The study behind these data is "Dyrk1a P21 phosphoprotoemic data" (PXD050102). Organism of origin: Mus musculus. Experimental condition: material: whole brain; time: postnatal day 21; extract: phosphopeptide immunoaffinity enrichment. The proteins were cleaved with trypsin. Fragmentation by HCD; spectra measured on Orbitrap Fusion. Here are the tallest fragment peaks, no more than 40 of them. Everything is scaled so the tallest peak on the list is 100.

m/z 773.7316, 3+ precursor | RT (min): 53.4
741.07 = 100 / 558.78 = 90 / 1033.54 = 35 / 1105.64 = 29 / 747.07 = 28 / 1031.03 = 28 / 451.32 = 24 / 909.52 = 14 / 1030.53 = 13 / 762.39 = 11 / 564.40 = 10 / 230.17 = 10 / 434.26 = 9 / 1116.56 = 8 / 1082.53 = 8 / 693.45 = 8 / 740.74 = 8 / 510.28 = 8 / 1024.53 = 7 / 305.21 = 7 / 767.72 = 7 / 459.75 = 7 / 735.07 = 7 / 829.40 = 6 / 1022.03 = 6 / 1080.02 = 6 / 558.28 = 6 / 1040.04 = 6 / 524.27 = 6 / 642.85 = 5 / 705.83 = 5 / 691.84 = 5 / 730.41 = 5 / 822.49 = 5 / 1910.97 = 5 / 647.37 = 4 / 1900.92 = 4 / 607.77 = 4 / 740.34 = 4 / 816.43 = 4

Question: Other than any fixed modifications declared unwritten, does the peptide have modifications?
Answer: Yes, the peptide is modified: a TMTpro tag on the N-terminus, phosphorylation on S8 and a TMTpro tag on K15.

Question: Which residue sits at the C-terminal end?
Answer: Lysine, symbol K.

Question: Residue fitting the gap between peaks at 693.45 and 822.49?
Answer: The spacing comes out at 129.04. That corresponds to glutamate (E), residue mass 129.04.

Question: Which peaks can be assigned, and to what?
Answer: {"y1 +K(tmtpro)": 451.32, "y2 +I": 564.40, "y3 +E": 693.45, "y4 +E": 822.49, "y5 +S": 909.52, "y7 +PV": 1105.64, "b1 +(tmtpro)-E": 434.26, "b4 +AAA": 647.37, "b5 +D": 762.39, "b6++ +R": 459.75, "b7++ +E": 524.27, "b8++ +S(ph)": 607.77, "b10++ +PV": 705.83, "y10-H3PO4++": 730.41, "b8-H3PO4": 1116.56, "b8-H3PO4++": 558.78, "b11-H2O++": 740.34, "b13-H3PO4++": 829.40, "parent-H3PO4+++": 741.07, "tag ion": 305.21}

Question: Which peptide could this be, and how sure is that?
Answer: (tmtpro)-EAAADRES(ph)PVSEEIK(tmtpro)
P(correct): 99%

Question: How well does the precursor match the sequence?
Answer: Theory gives m/z 773.7290; the error is then +3.3 ppm.

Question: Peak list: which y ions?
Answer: y1, y2, y3, y4, y5 and y7.

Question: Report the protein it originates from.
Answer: Lysosomal cholesterol signaling protein (Gpr155, A2AWR3), residues 732 to 746.